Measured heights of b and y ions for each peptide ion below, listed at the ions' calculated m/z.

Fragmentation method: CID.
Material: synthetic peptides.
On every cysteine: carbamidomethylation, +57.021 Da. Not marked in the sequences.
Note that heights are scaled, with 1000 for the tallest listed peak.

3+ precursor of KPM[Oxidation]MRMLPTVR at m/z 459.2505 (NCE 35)
624.325|1000 <y10²⁺>; 472.288|68 <y4>; 601.316|36 <b10²⁺>; 575.798|33 <y9²⁺>; 373.190|31 <b3>; 452.732|30 <b7²⁺>; 175.119|22 <y1>; 502.281|19 <y8²⁺>; 236.648|18 <y4²⁺>; 330.670|16 <b5²⁺>
375.235|14 <y3>; 716.412|12 <y6>; 585.372|12 <y5>; 551.782|9 <b9²⁺>; 358.710|7 <y6²⁺>; 504.231|5 <b4>; 226.155|5 <b2>; 660.332|5 <b5>; 501.258|5 <b8²⁺>; 274.187|2 <y2>
252.619|2 <b4²⁺>; 293.190|1 <y5²⁺>; 791.372|1 <b6>; 904.457|1 <b7>; 187.099|1 <b3²⁺>; 188.121|1 <y3²⁺>; 1003.554|1 <y8>; 872.513|1 <y7>; 1102.557|1 <b9>; 137.597|1 <y2²⁺>
1001.509|1 <b8>

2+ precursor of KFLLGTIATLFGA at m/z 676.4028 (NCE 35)
1058.661|1000 <b10>; 631.879|734 <b12²⁺>; 603.368|706 <b11²⁺>; 773.492|368 <b7>; 294.145|356 <y3>; 945.577|304 <b9>; 844.529|297 <b8>; 579.314|272 <y6>; 502.339|255 <b4>; 660.408|198 <b6>
1205.729|188 <b11>; 850.467|187 <y9>; 963.551|169 <y10>; 508.277|162 <y5>; 692.398|121 <y7>; 407.229|113 <y4>; 389.255|108 <b3>; 529.834|98 <b10²⁺>; 559.360|87 <b5>; 1076.635|49 <y11>
276.171|43 <b2>; 793.445|41 <y8>; 473.292|22 <b9²⁺>; 387.250|6 <b7²⁺>; 1262.751|4 <b12>; 1223.703|3 <y12>

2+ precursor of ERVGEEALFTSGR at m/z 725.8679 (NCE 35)
661.347|1000 <y12²⁺>; 880.452|223 <y8>; 751.410|189 <y7>; 1165.585|188 <y11>; 1066.516|132 <y10>; 571.283|130 <b5>; 700.326|128 <b6>; 567.289|98 <y5>; 884.447|89 <b8>; 1031.516|82 <b9>
680.373|80 <y6>; 420.220|63 <y4>; 1276.617|47 <b12>; 286.151|46 <b2>; 771.363|38 <b7>; 1132.563|29 <b10>; 1219.595|23 <b11>; 1009.495|21 <y9>; 385.219|19 <b3>; 442.241|18 <b4>
319.172|11 <y3>; 376.208|6 <y7²⁺>; 232.140|6 <y2>; 583.296|5 <y11²⁺>; 566.785|5 <b10²⁺>; 386.185|4 <b7²⁺>; 638.812|4 <b12²⁺>; 516.261|3 <b9²⁺>; 610.301|2 <b11²⁺>; 1321.686|2 <y12>
533.762|2 <y10²⁺>; 505.251|1 <y9²⁺>

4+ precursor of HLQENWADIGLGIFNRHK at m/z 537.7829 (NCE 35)
635.357|1000 <y11²⁺>; 670.875|745 <y12²⁺>; 671.022|745 <y17³⁺>; 521.301|375 <y9²⁺>; 404.690|276 <b6²⁺>; 577.843|189 <y10²⁺>; 763.915|179 <y13²⁺>; 622.294|160 <b5>; 622.320|160 <b16³⁺>; 440.209|153 <b7²⁺>
440.273|153 <y3>; 509.612|135 <y13³⁺>; 447.586|122 <y12³⁺>; 808.374|92 <b6>; 436.248|89 <y7²⁺>; 423.907|63 <y11³⁺>; 508.251|56 <b4>; 497.723|52 <b8²⁺>; 667.828|41 <b12²⁺>; 668.006|41 <b17³⁺>
492.791|37 <y8²⁺>; 311.651|31 <b5²⁺>; 554.265|31 <b9²⁺>; 554.316|31 <y4>; 379.209|30 <b3>; 701.384|29 <y5>; 994.438|25 <b8>; 639.317|23 <b11²⁺>; 547.627|19 <y14³⁺>; 590.641|18 <y15³⁺>
582.775|17 <b10²⁺>; 251.150|17 <b2>; 407.738|17 <y6²⁺>; 633.327|15 <y16³⁺>; 820.936|14 <y14²⁺>; 724.370|11 <b13²⁺>; 879.411|11 <b7>; 385.565|10 <y10³⁺>; 814.468|9 <y6>; 272.161|7 <y6³⁺>
254.629|7 <b4²⁺>; 284.172|7 <y2>; 185.443|7 <y4³⁺>; 347.870|4 <y9³⁺>; 871.490|4 <y7>; 234.466|3 <y5³⁺>; 351.196|3 <y5²⁺>; 885.458|3 <y15²⁺>; 291.168|2 <y7³⁺>; 190.108|2 <b3²⁺>
932.976|1 <b16²⁺>; 949.487|1 <y16²⁺>; 1164.543|1 <b10>; 1001.506|1 <b17²⁺>; 1269.706|1 <y11>; 984.574|1 <y8>

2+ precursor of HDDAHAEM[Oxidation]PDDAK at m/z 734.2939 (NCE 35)
625.723|1000 <b11²⁺>; 692.292|749 <y6>; 923.331|604 <b8>; 1250.438|471 <b11>; 576.216|465 <b5>; 608.251|447 <y11²⁺>; 776.296|370 <b7>; 665.764|326 <y12²⁺>; 1135.411|318 <b10>; 1029.431|257 <y9>
821.335|234 <y7>; 545.257|153 <y5>; 892.372|121 <y8>; 368.120|106 <b3>; 647.253|92 <b6>; 439.157|86 <b4>

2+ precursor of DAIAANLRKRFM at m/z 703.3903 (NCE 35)
645.877|1000 <y11²⁺>; 555.331|132 <b10²⁺>; 628.865|92 <b11²⁺>; 581.323|62 <y4>; 850.508|58 <y6>; 610.358|52 <y10²⁺>; 669.357|47 <b7>; 825.458|39 <b8>; 1109.654|35 <b10>; 300.155|34 <b3>
453.228|34 <y3>; 556.273|33 <b6>; 371.193|28 <b4>; 953.553|28 <b9>; 518.298|20 <y8²⁺>; 442.230|19 <b5>; 297.127|17 <y2>; 964.551|16 <y7>; 737.424|14 <y5>; 477.280|13 <b9²⁺>
1035.588|10 <y8>; 1106.625|10 <y9>; 413.233|5 <b8²⁺>; 1256.722|3 <b11>

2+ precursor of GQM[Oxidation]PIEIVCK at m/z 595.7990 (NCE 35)
858.475|1000 <y7>; 503.259|598 <y8²⁺>; 1005.511|312 <y8>; 333.123|234 <b3>; 406.212|91 <y3>; 648.339|89 <y5>; 186.087|83 <b2>; 519.296|83 <y4>; 785.386|68 <b7>; 307.143|66 <y2>
884.455|65 <b8>; 1044.485|62 <b9>; 543.260|51 <b5>; 672.302|44 <b6>; 567.288|39 <y9²⁺>; 761.423|15 <y6>; 430.175|3 <b4>; 1133.569|1 <y9>; 381.215|1 <y6²⁺>

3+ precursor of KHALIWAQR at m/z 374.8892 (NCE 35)
560.294|1000 <y4>; 280.651|881 <y4²⁺>; 282.187|622 <b5²⁺>; 563.366|600 <b5>; 175.119|497 <y1>; 450.282|394 <b4>; 303.178|329 <y2>; 497.783|317 <y8²⁺>; 337.193|281 <y5²⁺>; 337.198|281 <b3>
410.745|229 <b7²⁺>; 225.645|94 <b4²⁺>; 429.253|66 <y7²⁺>; 266.161|43 <b2>; 673.378|39 <y5>; 169.103|34 <b3²⁺>; 749.446|30 <b6>; 152.092|11 <y2²⁺>; 820.483|3 <b7>; 786.462|3 <y6>
375.227|3 <b6²⁺>; 857.499|2 <y7>

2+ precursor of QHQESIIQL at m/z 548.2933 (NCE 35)
482.746|1000 <b8²⁺>; 836.426|484 <b7>; 723.342|408 <b6>; 418.717|260 <b7²⁺>; 260.160|212 <y2>; 373.245|175 <y3>; 964.485|39 <b8>; 362.175|36 <b6²⁺>; 610.258|31 <b5>; 523.226|30 <b4>
486.329|19 <y4>; 573.361|14 <y5>; 266.125|9 <b2>; 394.183|8 <b3>; 484.264|8 <y8²⁺>; 830.462|8 <y7>; 702.403|4 <y6>; 967.521|2 <y8>; 305.633|1 <b5²⁺>; 262.117|1 <b4²⁺>